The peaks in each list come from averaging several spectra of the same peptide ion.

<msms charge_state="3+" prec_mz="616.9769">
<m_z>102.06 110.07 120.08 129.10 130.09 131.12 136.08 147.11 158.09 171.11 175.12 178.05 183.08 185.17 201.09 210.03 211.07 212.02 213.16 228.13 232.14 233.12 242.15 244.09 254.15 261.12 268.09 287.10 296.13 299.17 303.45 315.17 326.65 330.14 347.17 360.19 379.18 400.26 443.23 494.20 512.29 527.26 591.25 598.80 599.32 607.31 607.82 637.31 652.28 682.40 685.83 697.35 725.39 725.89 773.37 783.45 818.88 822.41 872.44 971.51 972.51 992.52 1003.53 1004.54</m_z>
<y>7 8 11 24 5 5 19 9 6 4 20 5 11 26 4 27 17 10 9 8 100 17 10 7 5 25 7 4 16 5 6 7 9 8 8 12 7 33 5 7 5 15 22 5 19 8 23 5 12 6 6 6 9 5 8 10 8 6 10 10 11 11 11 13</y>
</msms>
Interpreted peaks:
175.12: y1 +R
379.18: y3 +GM[+15.9949]
494.20: y4 +N[+0.9840]
591.25: y5 +P
296.13: y5 2+
697.35: y12 2+
818.88: y14 2+ +NE
213.16: b2 +VI
158.09: y1-NH3
315.17: y3-CH4SO
527.26: y5-CH4SO
185.17: a2
102.06: imm E
136.08: imm Y
Sequences that fit:
* VINEPVKYSVEPN[+0.9840]GM[+15.9949]R, 0.90
Modified residues: deamidation on N13 and oxidation on M15 | Molecular formula: C80H129N21O27S | Monoisotopic mass: 1847.9087 Da | Intensity explained: 22% | Cleavages seen: 6 of 15 | Protein's organism: Escherichia coli

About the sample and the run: The specimen is from Escherichia coli. Note that fragmentation was by HCD.